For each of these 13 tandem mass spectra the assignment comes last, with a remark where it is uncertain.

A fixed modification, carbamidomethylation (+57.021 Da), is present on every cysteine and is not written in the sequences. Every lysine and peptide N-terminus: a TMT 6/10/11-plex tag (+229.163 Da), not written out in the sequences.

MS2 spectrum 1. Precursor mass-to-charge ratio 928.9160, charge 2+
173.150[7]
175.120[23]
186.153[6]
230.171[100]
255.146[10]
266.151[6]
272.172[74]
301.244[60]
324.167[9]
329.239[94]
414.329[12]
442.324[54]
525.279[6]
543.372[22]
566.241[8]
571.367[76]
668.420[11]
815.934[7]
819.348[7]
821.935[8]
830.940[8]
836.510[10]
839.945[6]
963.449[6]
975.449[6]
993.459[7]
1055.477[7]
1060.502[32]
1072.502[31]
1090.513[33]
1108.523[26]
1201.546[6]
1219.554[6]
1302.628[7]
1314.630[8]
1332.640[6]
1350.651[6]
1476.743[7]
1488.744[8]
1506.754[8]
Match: VIEPPAAS[+79.9663]CPSS[+79.9663]PR
Confidence: highly likely
Next best: VIEPPAAS[+79.9663]CPS[+79.9663]SPR - less likely
Mods: phosphorylation on S8 and phosphorylation on S12
Monoisotopic mass: 1855.8144 Da
Protein: Ral guanine nucleotide dissociation stimulator-like 3 (Rgl3, Q3UYI5)
Explained peaks, assuming the first:
175.120,y1+
230.171,tag ion
255.146,y2-NH3+
266.151,int PPA
272.172,y2+
301.244,a1+
329.239,b1+
414.329,a2+
442.324,b2+
525.279,y5-H3PO4+
543.372,a3+
571.367,b3+
668.420,b4+
836.510,b6+

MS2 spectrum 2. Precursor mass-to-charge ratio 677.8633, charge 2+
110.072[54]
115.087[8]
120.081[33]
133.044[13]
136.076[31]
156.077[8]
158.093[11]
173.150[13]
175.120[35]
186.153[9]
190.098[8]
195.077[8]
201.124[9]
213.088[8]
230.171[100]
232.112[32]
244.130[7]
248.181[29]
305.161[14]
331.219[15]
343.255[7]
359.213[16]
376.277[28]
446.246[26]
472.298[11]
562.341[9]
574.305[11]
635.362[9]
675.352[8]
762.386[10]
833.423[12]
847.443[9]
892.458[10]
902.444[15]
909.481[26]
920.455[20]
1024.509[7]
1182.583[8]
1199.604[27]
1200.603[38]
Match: TN[+0.9840]QTSASLFR
Confidence: almost certain
Mods: deamidation on N2
Monoisotopic mass: 1353.7091 Da
Protein: Alpha-N-acetylneuraminide alpha-2,8-sialyltransferase (St8sia1, Q64687)
Explained peaks:
120.081,imm F
158.093,y1-NH3+
175.120,y1+
230.171,tag ion
305.161,y2-NH3+
331.219,b1+
446.246,b2+
574.305,b3+
675.352,b4+
762.386,b5+
833.423,b6+
892.458,y8-NH3+
902.444,b7-H2O+
909.481,y8+
920.455,b7+
1024.509,y9+

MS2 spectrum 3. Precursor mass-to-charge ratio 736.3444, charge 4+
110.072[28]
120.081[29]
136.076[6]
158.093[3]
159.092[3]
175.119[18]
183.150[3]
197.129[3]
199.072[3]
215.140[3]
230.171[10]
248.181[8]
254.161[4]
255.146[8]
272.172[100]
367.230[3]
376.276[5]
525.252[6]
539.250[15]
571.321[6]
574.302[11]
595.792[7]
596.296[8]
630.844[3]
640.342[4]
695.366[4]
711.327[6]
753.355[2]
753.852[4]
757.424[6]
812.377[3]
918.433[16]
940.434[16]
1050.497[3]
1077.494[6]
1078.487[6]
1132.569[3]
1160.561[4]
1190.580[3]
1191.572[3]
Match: HN[+0.9840]NDTQHIWESDSNEFSVIADPR selected as M+1
Confidence: more likely than not
Next best: HNN[+0.9840]DTQHIWESDSN[+0.9840]EFSVIADPR - less likely
Protein: Endoplasmin (Hsp90b1, P08113)
Explained peaks, assuming the first:
110.072,imm H
120.081,imm F
158.093,y1-NH3+
159.092,imm W
175.119,y1+
230.171,tag ion
254.161,y2-H2O+
255.146,y2-NH3+
272.172,y2+
367.230,b1+
539.250,b7++
571.321,y5+
595.792,b8++
596.296,b3+
711.327,b4+
753.355,b10++
753.852,b10++ isotope
757.424,y7+
812.377,b5+
940.434,b6+
1077.494,b7+
1078.487,b7+ isotope
1190.580,b8+
1191.572,b8+ isotope

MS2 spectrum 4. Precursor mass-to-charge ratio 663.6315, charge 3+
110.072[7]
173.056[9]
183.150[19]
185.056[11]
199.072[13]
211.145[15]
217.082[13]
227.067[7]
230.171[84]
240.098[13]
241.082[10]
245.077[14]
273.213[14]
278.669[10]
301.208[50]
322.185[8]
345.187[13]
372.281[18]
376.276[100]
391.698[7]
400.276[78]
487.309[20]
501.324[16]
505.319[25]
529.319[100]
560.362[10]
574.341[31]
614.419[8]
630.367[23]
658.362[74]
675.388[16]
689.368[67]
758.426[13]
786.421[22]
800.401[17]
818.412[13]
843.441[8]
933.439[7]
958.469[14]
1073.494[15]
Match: AVEEQGDDQ[+0.9840]DS[+79.9663]EK
Confidence: almost certain
Mods: deamidation on Q9 and phosphorylation on S11
Monoisotopic mass: 1987.8665 Da
Protein: Heterogeneous nuclear ribonucleoprotein U-like protein 2 (Hnrnpul2, Q00PI9)
Explained peaks:
173.056,int GD
217.082,int DQ[+0.9840]-CO
230.171,tag ion
245.077,int DQ[+0.9840]
273.213,a1+
301.208,b1+
345.187,y4-H3PO4++
372.281,a2+
376.276,y1+
400.276,b2+
487.309,y2-H2O+
501.324,a3+
505.319,y2+
529.319,b3+
574.341,y3-H3PO4+
630.367,a4+
658.362,b4+
689.368,y4-H3PO4+
758.426,a5+
786.421,b5+
818.412,y5-H3PO4+
843.441,b6+
933.439,y6-H3PO4+
958.469,b7+
1073.494,b8+

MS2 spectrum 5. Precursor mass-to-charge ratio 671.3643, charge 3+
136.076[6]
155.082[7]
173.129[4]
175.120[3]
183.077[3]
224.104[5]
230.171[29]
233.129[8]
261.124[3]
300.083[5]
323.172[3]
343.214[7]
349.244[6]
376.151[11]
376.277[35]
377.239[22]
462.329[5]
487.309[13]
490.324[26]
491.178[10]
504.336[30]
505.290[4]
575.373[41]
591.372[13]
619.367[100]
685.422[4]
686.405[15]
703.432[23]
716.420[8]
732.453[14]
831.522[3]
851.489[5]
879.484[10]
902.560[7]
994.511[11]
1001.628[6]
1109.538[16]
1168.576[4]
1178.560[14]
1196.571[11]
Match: FLEPYN[+0.9840]DSIQAQK
Confidence: almost certain
Mods: deamidation on N6
Monoisotopic mass: 2011.0668 Da
Protein: Sodium/potassium-transporting ATPase subunit beta-2 (Atp1b2, P14231)
Explained peaks:
136.076,imm Y
230.171,tag ion
233.129,int PY-CO
261.124,int PY
349.244,a1+
376.151,int PYN[+0.9840]
376.277,y1+
377.239,b1+
462.329,a2+
487.309,y2-NH3+
490.324,b2+
491.178,int PYN[+0.9840]D
504.336,y2+
575.373,y3+
591.372,a3+
619.367,b3+
685.422,y4-H2O+
686.405,y4-NH3+
703.432,y4+
716.420,b4+
851.489,a5+
879.484,b5+
994.511,b6+
1109.538,b7+
1168.576,a8+
1178.560,b8-H2O+
1196.571,b8+

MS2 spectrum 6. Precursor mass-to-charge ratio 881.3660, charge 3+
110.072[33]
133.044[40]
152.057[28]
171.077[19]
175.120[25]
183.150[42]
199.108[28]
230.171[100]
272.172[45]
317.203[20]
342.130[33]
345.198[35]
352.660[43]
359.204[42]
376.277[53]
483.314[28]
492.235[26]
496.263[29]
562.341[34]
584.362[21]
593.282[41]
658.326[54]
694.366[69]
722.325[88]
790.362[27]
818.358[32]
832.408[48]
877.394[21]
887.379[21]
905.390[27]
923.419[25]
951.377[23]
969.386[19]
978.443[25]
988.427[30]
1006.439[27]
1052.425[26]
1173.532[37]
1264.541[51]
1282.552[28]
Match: DM[+15.9949]TECSTPLPEDCS[+79.9663]PTHSPR
Confidence: almost certain
Mods: oxidation on M2 and phosphorylation on S14
Monoisotopic mass: 2641.0699 Da
Protein: A-kinase anchor protein 13 (Akap13, E9Q394)
Explained peaks:
110.072,imm H
133.044,imm C(cam)
175.120,y1+
199.108,int TP
230.171,tag ion
272.172,y2+
317.203,a1+
342.130,int PED
345.198,b1+
359.204,y3+
492.235,b2+
496.263,y4+
593.282,b3+
658.326,b4-CH4SO+
694.366,y6+
722.325,b4+
818.358,b5-CH4SO+
905.390,b6-CH4SO+
923.419,y8-H3PO4+
951.377,b6-H2O+
969.386,b6+
1006.439,b7-CH4SO+
1052.425,b7-H2O+
1264.541,y11-H3PO4+

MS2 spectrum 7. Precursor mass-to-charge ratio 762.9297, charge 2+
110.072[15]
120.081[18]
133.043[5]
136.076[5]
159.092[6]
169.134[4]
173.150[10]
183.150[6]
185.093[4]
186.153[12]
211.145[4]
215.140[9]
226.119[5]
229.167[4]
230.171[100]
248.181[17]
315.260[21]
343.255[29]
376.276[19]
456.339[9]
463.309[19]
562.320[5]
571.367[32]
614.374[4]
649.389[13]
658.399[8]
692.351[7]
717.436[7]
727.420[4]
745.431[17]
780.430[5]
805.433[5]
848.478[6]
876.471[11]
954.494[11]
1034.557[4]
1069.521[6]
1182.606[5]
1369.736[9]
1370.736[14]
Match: LLDSSQ[+0.9840]GFAK
Confidence: highly likely
Mods: deamidation on Q6
Monoisotopic mass: 1523.8601 Da
Explained peaks:
120.081,imm F
230.171,tag ion
315.260,a1+
343.255,b1+
376.276,y1+
456.339,b2+
571.367,b3+
658.399,b4+
717.436,a5+
727.420,b5-H2O+
745.431,b5+

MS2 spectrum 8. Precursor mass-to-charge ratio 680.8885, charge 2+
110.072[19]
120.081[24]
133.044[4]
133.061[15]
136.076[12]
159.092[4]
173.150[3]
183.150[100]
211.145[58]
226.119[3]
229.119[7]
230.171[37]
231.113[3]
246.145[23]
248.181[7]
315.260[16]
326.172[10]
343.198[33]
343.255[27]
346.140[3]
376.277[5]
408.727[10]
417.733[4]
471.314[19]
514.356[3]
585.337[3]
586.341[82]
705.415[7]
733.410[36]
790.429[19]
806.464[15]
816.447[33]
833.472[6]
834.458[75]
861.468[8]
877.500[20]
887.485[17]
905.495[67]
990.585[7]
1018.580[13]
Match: none found

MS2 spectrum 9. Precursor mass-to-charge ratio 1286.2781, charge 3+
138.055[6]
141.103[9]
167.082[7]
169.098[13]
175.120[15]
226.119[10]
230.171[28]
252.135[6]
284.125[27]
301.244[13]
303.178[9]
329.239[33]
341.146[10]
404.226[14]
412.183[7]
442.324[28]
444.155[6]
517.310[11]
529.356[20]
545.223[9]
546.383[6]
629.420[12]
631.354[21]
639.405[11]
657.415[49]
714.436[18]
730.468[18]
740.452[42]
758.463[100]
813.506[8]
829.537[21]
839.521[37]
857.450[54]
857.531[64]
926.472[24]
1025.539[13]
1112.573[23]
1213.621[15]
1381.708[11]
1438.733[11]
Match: none found

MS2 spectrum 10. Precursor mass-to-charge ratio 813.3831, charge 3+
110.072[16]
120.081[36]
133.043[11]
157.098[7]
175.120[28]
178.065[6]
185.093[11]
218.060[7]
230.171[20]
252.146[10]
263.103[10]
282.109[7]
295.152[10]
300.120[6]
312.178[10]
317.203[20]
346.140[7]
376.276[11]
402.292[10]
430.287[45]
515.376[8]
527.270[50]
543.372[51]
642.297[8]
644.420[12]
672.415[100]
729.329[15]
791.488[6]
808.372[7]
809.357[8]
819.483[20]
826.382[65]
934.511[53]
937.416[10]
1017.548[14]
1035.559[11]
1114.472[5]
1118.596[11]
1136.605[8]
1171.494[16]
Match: SLLEFN[+0.9840]TTMGCQPSDSQHR
Confidence: almost certain
Mods: deamidation on N6
Monoisotopic mass: 2437.1205 Da
Protein: Cation-independent mannose-6-phosphate receptor (Igf2r, Q07113)
Explained peaks:
110.072,imm H
120.081,imm F
133.043,imm C(cam)
157.098,int PS-CO
175.120,y1+
185.093,int PS
218.060,int GC
230.171,tag ion
263.103,int FN[+0.9840]
282.109,int PSD-H2O
295.152,y2-NH3+
300.120,int PSD
312.178,y2+
317.203,b1+
402.292,a2+
430.287,b2+
515.376,a3+
527.270,y4+
543.372,b3+
642.297,y5+
644.420,a4+
672.415,b4+
729.329,y6+
791.488,a5+
808.372,y7-H2O+
809.357,y7-NH3+
819.483,b5+
826.382,y7+
934.511,b6+
937.416,y8-NH3+
1017.548,b7-H2O+
1035.559,b7+
1114.472,y9+
1118.596,b8-H2O+
1136.605,b8+
1171.494,y10+

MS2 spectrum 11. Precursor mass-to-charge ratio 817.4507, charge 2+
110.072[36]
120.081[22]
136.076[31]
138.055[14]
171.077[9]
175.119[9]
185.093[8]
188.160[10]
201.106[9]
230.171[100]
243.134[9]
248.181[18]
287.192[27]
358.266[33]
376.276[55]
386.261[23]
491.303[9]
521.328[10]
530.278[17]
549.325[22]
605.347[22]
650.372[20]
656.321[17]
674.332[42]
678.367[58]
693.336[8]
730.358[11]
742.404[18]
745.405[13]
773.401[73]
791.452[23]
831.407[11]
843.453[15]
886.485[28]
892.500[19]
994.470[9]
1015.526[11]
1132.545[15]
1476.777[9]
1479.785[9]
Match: GVYELTHNN[+0.9840]K
Confidence: almost certain
Mods: deamidation on N9
Monoisotopic mass: 1632.8877 Da
Protein: Probable C-mannosyltransferase DPY19L4 (Dpy19l4, A2AJQ3)
Explained peaks:
110.072,imm H
136.076,imm Y
230.171,tag ion
243.134,int EL
287.192,b1+
358.266,a2+
376.276,y1+
386.261,b2+
491.303,y2+
521.328,a3+
549.325,b3+
605.347,y3+
650.372,a4+
678.367,b4+
742.404,y4+
791.452,b5+
843.453,y5+
892.500,b6+

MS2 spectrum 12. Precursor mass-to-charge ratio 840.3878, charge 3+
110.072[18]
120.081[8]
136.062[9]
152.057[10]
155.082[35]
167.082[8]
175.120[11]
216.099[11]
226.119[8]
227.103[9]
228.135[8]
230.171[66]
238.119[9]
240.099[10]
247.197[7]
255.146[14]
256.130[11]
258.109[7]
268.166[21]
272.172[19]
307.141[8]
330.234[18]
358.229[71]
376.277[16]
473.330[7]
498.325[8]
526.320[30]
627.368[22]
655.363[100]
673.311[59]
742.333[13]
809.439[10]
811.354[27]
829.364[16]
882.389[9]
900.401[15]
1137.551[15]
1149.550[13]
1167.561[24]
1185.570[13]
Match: no confident match

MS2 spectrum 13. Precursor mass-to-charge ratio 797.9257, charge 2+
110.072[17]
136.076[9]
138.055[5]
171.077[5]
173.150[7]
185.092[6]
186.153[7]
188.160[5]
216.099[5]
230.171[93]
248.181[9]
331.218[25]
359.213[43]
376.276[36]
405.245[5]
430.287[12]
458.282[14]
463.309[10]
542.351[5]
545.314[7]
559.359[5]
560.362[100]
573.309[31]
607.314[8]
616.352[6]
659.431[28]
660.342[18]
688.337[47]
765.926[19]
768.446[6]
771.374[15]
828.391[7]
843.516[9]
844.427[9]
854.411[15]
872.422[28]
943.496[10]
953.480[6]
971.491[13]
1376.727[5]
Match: EVDN[+0.9840]M[+15.9949]TVPSK
Confidence: almost certain
Mods: deamidation on N4 and oxidation on M5
Monoisotopic mass: 1593.8326 Da
Protein: Solute carrier family 12 member 6 (Slc12a6, Q924N4)
Explained peaks:
185.092,int PS
230.171,tag ion
331.218,a1+
359.213,b1+
376.276,y1+
430.287,a2+
458.282,b2+
463.309,y2+
542.351,y3-H2O+
545.314,a3+
560.362,y3+
573.309,b3+
659.431,y4+
660.342,a4+
688.337,b4+
765.926,p-CH4SO++
771.374,b5-CH4SO+
843.516,y6-CH4SO+
872.422,b6-CH4SO+
971.491,b7-CH4SO+

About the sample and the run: This one is from Mus musculus. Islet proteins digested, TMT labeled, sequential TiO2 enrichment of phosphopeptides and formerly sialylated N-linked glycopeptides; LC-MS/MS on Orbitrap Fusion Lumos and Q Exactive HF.